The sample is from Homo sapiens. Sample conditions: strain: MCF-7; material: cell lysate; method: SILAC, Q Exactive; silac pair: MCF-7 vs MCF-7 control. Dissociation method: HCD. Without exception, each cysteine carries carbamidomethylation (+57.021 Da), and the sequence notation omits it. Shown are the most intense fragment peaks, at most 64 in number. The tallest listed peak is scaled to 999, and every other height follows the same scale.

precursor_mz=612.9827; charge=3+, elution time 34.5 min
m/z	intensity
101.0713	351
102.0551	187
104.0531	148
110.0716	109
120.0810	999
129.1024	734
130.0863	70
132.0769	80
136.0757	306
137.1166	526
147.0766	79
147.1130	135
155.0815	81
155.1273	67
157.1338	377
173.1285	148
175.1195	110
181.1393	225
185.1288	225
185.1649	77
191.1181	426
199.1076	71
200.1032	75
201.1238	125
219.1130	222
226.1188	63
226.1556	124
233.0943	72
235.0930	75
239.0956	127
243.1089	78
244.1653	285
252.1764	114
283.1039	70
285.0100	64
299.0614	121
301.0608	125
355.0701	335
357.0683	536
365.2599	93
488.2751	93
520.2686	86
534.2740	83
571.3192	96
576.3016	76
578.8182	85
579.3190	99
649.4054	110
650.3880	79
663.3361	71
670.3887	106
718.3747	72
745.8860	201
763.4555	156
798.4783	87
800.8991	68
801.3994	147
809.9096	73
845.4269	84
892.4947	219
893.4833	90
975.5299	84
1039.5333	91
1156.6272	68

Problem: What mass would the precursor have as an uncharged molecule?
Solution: 1835.926 Da, calculated as (m/z − 1.00728) × 3.

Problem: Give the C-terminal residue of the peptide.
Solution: It is lysine (K).

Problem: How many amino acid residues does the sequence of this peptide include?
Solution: Peptide length = 18 residues.

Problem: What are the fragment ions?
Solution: 147.1130 y1 +K, 244.1653 y2 +P, 571.3192 y6, 670.3887 y7 +V, 798.4783 y8 +K, 1156.6272 y12, 578.8182 y12(2+), 745.8860 y15(2+) +GNY, 809.9096 y16(2+) +Q, 845.4269 y17(2+) +A, 219.1130 b2 +FA, 129.1024 y1-H2O, 130.0863 y1-NH3, 226.1556 y2-H2O, 800.8991 y16-H2O(2+), 801.3994 y16-NH3(2+), 191.1181 a2, 101.0713 Q immonium, 102.0551 E immonium, 120.0810 F immonium, 136.0757 Y immonium, 579.3190 y12(2+)+i

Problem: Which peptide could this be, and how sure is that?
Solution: FAQGNYSEAAKVAANAPK - 0.99